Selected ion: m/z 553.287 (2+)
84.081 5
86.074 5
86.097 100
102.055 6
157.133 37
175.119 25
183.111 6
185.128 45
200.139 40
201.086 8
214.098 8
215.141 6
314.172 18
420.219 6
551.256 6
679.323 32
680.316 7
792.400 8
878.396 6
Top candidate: LAELGAMASSR
Confidence: almost certain, 99%
Competing matches: none
PTMs: none
Theoretical neutral mass: 1104.5597 Da
Bonds covered: 6 of 10
Observed mass: 1104.559 Da
Residues whose order the peaks leave open: L1-A2, G5-A6, A8-S10
Assigned peaks:
imm. L/I 86.097
imm. E 102.055
a2 157.133
y1 175.119
b2 185.128
AE internal 201.086
b3 314.172
y4 420.219
y5 551.256
y7 679.323
y8 792.400

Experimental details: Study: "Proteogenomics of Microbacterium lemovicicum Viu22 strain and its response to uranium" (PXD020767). Sample source (organism): Microbacterium sp. LEw-1055. The sample: strain: Viu22. Digested with trypsin. For these measurements the instrument was Q Exactive HF.